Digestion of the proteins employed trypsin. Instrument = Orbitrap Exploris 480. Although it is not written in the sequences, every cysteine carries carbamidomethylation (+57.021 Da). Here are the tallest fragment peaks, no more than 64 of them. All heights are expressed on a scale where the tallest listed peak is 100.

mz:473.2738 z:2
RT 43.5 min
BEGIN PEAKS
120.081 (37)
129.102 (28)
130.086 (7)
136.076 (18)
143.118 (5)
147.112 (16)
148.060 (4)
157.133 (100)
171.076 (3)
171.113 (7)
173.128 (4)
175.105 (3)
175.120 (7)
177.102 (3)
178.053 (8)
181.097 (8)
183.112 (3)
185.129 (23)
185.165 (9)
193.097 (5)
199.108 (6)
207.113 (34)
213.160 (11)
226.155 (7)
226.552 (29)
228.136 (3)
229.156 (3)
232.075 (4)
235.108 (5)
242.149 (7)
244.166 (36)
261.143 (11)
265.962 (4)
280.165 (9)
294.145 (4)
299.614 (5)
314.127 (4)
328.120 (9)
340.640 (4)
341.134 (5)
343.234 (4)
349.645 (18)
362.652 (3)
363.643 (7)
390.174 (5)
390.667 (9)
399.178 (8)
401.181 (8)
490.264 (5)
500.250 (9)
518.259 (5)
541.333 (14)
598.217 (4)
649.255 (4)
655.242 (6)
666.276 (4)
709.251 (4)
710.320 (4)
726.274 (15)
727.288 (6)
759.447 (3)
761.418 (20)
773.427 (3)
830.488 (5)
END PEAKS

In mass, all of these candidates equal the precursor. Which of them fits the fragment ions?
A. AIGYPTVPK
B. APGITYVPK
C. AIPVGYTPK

A, AIGYPTVPK. Matching the b and y ions to the spectrum gives 7 for A, 3 for B and 4 for C.

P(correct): 99%
Peak labels: 129.102: y1-H2O, 130.086: y1-NH3, 136.076: imm. Y, 147.112: y1, 157.133: a2, 185.129: b2, 226.155: y2-H2O, 242.149: b3, 244.166: y2, 343.234: y3, 541.333: y5, 761.418: y7